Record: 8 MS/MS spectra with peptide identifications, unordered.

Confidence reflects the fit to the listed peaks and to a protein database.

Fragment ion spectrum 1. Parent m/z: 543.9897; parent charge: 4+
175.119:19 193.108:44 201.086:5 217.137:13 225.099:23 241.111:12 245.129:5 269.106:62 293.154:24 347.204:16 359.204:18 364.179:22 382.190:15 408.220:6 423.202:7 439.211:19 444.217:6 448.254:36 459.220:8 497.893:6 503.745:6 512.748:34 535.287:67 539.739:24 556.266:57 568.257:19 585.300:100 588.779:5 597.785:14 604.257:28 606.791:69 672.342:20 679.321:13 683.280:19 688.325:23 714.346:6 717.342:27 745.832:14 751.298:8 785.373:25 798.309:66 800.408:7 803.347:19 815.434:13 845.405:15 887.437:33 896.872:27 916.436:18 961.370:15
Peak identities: 175.119 (y(1)), 347.204 (y(3)), 448.254 (y(4)), 535.287 (y(5)), 672.342 (y(6)), 800.408 (y(7)), 887.437 (y(8)), 444.217 (y(8)++), 512.748 (y(9)++), 556.266 (y(10)++), 606.791 (y(11)++), 688.325 (y(12)++), 459.220 (y(12)+++), 745.832 (y(13)++), 803.347 (y(14)++), 269.106 (b(2)), 382.190 (b(3)), 439.211 (b(4)), 568.257 (b(5)), 683.280 (b(6)), 798.309 (b(7)), 961.370 (b(8)), 751.298 (b(13)++), 503.745 (y(9)-H2O++), 597.785 (y(11)-H2O++), 679.321 (y(12)-H2O++), 364.179 (b(3)-H2O), 241.111 (a(2)), 539.739 (precursor-NH3++++), 225.099 (int. SH)
Proposed sequence: HMLGEDDYTSHSQHSTATR
Match probability: 99%
Runners-up: n/a
Matched intensity: 66%
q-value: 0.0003
From protein: Discs large MAGUK scaffold protein 2 (Dlg2, D3YUZ8)
Measured neutral mass: 2171.930 Da
Order taken from the database: H1-M2, A17-T18

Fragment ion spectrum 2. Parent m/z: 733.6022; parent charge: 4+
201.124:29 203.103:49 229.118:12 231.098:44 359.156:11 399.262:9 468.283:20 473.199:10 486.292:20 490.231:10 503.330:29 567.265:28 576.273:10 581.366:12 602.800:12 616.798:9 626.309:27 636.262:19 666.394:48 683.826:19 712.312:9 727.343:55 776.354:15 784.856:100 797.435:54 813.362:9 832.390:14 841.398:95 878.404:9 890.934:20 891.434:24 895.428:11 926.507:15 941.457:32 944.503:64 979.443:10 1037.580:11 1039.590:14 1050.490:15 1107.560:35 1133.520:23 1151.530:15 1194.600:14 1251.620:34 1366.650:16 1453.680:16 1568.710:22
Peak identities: 503.330 (y(4)), 666.394 (y(5)), 797.435 (y(6)), 944.503 (y(7)), 1107.560 (y(8)), 1194.600 (y(9)), 1251.620 (y(10)), 626.309 (y(10)++), 1366.650 (y(11)), 683.826 (y(11)++), 1453.680 (y(12)), 727.343 (y(12)++), 1568.710 (y(13)), 784.856 (y(13)++), 841.398 (y(14)++), 890.934 (y(15)++), 941.457 (y(16)++), 231.098 (b(2)), 359.156 (b(3)), 473.199 (b(4)), 636.262 (b(5)), 878.404 (b(7)), 979.443 (b(8)), 490.231 (b(8)++), 1050.490 (b(9)), 1151.530 (b(10)), 576.273 (b(10)++), 567.265 (b(10)-H2O++), 616.798 (b(11)-H2O++), 203.103 (a(2)), 201.124 (int. TV), 229.118 (int. LD), 891.434 (y(15)++ iso1)
Proposed sequence: TEQNYKNTATVLDSDGSYFMYSKLR
Match probability: 99%
Runners-up: n/a
Matched intensity: 84%
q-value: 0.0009
Measured neutral mass: 2930.380 Da
Order taken from the database: T1-E2, K6-N7, S22-R25

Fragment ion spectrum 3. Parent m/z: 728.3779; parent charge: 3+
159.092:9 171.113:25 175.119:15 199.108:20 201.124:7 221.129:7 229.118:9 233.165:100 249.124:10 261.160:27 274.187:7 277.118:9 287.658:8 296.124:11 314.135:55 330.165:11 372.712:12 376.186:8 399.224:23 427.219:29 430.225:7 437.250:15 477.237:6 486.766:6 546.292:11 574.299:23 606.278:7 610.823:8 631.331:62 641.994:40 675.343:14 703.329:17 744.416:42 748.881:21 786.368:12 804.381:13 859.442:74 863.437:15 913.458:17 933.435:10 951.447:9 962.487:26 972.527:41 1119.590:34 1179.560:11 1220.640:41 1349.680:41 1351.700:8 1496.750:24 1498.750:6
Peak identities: 175.119 (y(1)), 274.187 (y(2)), 437.250 (y(3)), 287.658 (y(4)++), 631.331 (y(5)), 744.416 (y(6)), 372.712 (y(6)++), 859.442 (y(7)), 430.225 (y(7)++), 972.527 (y(8)), 486.766 (y(8)++), 1119.590 (y(9)), 1220.640 (y(10)), 610.823 (y(10)++), 1349.680 (y(11)), 675.343 (y(11)++), 1496.750 (y(12)), 748.881 (y(12)++), 913.458 (y(15)++), 261.160 (b(2)), 233.165 (a(2)), 171.113 (int. IG), 199.108 (int. PT), 201.124 (int. DL-CO), 221.129 (int. TF-CO), 229.118 (int. DL), 249.124 (int. TF), 277.118 (int. FE), 296.124 (int. PTD-H2O), 314.135 (int. PTD), 330.165 (int. TDL), 376.186 (int. DLF), 399.224 (int. IDIG), 427.219 (int. PTDL), 477.237 (int. TDLF), 703.329 (int. PTDLFE)
Proposed sequence: LFPTDLFETFIDIGHYVR
Match probability: 99%
Runners-up: n/a
Matched intensity: 81%
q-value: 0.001
From protein: Serine/threonine-protein kinase Nek10 (Nek10, Q3UGM2)
Measured neutral mass: 2182.112 Da
Order taken from the database: L1-F2, T4-L6

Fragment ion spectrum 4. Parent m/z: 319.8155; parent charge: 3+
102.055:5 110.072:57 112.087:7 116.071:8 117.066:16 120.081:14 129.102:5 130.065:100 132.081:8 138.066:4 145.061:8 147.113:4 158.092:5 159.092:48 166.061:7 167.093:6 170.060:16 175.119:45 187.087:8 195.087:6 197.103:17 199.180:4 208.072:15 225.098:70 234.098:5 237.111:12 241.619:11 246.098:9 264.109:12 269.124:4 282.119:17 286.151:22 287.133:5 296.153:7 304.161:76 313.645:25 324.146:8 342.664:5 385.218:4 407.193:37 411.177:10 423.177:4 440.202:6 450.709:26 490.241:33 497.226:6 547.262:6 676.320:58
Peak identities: 175.119 (y(1)), 304.161 (y(2)), 490.241 (y(3)), 676.320 (y(4)), 407.193 (y(5)++), 450.709 (y(6)++), 145.061 (b(2)), 282.119 (b(3)), 158.092 (y(1)-NH3), 286.151 (y(2)-H2O), 287.133 (y(2)-NH3), 237.111 (y(3)-NH3++), 264.109 (b(3)-H2O), 117.066 (a(2)), 197.103 (int. SH-CO), 225.098 (int. SH), 296.153 (int. HW-CO), 324.146 (int. HW), 411.177 (int. SHW), 102.055 (imm. E), 110.072 (imm. H), 112.087 (imm. R-NH3), 159.092 (imm. W)
Proposed sequence: GSHWWER
Match probability: 99%
Runners-up: n/a
Matched intensity: 67%
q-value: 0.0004
From protein: Very-long-chain (3R)-3-hydroxyacyl-CoA dehydratase 3 (Hacd3, Q8K2C9)
Measured neutral mass: 956.425 Da
Order taken from the database: none

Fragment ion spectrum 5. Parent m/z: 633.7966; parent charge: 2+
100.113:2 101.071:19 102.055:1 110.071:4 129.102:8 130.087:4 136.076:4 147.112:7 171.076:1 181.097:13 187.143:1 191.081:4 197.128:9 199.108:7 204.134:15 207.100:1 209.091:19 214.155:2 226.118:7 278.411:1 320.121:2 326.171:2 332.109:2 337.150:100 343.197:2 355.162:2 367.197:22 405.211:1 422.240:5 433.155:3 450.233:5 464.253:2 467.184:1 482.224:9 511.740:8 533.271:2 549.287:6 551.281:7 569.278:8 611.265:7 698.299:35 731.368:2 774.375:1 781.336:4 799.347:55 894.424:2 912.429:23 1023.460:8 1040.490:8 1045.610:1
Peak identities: 147.112 (y(1)), 204.134 (y(2)), 367.197 (y(3)), 482.224 (y(4)), 611.265 (y(5)), 698.299 (y(6)), 799.347 (y(7)), 912.429 (y(8)), 1040.490 (y(9)), 569.278 (y(10)++), 355.162 (b(3)), 129.102 (y(1)-H2O), 130.087 (y(1)-NH3), 781.336 (y(7)-H2O), 894.424 (y(8)-H2O), 1023.460 (y(9)-NH3), 511.740 (y(9)-H2O++), 209.091 (b(2)-H2O), 337.150 (b(3)-H2O), 450.233 (b(4)-H2O), 551.281 (b(5)-H2O), 102.055 (a(1)), 199.108 (a(2)), 226.118 (int. PQ), 332.109 (int. SED), 343.197 (int. QLT), 433.155 (int. TSED), 101.071 (imm. Q), 136.076 (imm. Y)
Proposed sequence: EPQLTSEDYGK
Match probability: 99%
Runners-up: n/a
Matched intensity: 86%
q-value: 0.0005
From protein: Spectrin alpha chain, erythrocytic 1 (Spta1, P08032)
Measured neutral mass: 1265.579 Da
Order taken from the database: none

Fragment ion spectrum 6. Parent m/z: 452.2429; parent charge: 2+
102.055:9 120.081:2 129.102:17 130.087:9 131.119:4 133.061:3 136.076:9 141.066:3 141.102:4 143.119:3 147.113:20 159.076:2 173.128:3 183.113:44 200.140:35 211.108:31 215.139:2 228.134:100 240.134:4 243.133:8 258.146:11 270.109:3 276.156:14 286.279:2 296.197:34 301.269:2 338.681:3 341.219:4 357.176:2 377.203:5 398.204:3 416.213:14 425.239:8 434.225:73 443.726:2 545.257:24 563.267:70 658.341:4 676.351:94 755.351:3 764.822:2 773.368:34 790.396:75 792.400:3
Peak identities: 147.113 (y(1)), 276.156 (y(2)), 377.203 (y(3)), 434.225 (y(4)), 563.267 (y(5)), 676.351 (y(6)), 338.681 (y(6)++), 790.396 (y(7)), 228.134 (b(2)), 341.219 (b(3)), 129.102 (y(1)-H2O), 130.087 (y(1)-NH3), 258.146 (y(2)-H2O), 416.213 (y(4)-H2O), 545.257 (y(5)-H2O), 658.341 (y(6)-H2O), 773.368 (y(7)-NH3), 211.108 (b(2)-NH3), 200.140 (a(2)), 443.726 (precursor-NH3++), 141.066 (int. GT-H2O), 159.076 (int. GT), 215.139 (int. IE-CO), 243.133 (int. IE), 357.176 (int. NIE), 102.055 (imm. E)
Proposed sequence: LNIEGTEK
Match probability: 99%
Runners-up: n/a
Matched intensity: 83%
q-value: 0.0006
From protein: Disintegrin and metalloproteinase domain-containing protein 22 (Adam22, Q9R1V6)
Measured neutral mass: 902.471 Da
Order taken from the database: none

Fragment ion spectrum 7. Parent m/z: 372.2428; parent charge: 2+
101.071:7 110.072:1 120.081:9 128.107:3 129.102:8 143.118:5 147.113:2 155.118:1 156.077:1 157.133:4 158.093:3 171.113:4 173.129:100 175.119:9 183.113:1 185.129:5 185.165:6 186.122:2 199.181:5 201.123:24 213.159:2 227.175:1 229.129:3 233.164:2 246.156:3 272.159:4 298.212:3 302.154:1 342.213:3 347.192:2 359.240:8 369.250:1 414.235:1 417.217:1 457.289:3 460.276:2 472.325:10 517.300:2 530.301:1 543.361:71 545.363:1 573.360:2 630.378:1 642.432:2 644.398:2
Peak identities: 175.119 (y(1)), 246.156 (y(2)), 359.240 (y(3)), 472.325 (y(4)), 543.361 (y(5)), 642.432 (y(6)), 201.123 (b(2)), 272.159 (b(3)), 158.093 (y(1)-NH3), 229.129 (y(2)-NH3), 342.213 (y(3)-NH3), 183.113 (b(2)-H2O), 173.129 (a(2)), 143.118 (int. VA-CO), 157.133 (int. AI-CO), 171.113 (int. VA), 185.129 (int. AI), 199.181 (int. II-CO), 227.175 (int. II), 298.212 (int. AII), 369.250 (int. AIIA)
Proposed sequence: TVAIIAR
Match probability: 99%
Runners-up: n/a
Matched intensity: 81%
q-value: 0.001
Measured neutral mass: 742.471 Da
Order taken from the database: none

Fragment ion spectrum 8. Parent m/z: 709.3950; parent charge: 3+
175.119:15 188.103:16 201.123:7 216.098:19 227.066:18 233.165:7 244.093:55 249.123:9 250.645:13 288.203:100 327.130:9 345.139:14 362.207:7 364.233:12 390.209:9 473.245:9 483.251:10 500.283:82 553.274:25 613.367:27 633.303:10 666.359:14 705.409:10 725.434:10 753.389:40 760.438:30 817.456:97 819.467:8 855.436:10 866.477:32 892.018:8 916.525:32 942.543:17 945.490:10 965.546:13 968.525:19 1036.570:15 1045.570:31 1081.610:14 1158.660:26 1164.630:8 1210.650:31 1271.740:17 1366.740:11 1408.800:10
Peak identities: 175.119 (y(1)), 288.203 (y(2)), 500.283 (y(4)), 250.645 (y(4)++), 613.367 (y(5)), 760.438 (y(6)), 817.456 (y(7)), 916.525 (y(8)), 1045.570 (y(9)), 1158.660 (y(10)), 1271.740 (y(11)), 1408.800 (y(12)), 244.093 (b(2)), 345.139 (b(3)), 855.436 (b(7)), 968.525 (b(8)), 1081.610 (b(9)), 1210.650 (b(10)), 1366.740 (b(12)), 483.251 (y(4)-NH3), 227.066 (b(2)-NH3), 327.130 (b(3)-H2O), 216.098 (a(2)), 249.123 (int. TF), 362.207 (int. TFL), 364.233 (int. LLH)
Proposed sequence: DQTFLLHLLEVGFLPDLR
Match probability: 99%
Runners-up: n/a
Matched intensity: 73%
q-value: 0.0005
From protein: Ryanodine receptor 3 (Ryr3, A2AGL3)
Measured neutral mass: 2125.163 Da
Order taken from the database: D1-Q2, F4-L6, P15-D16

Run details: Sample origin: Mus musculus. The protease here was trypsin. Note that the instrument was Q Exactive.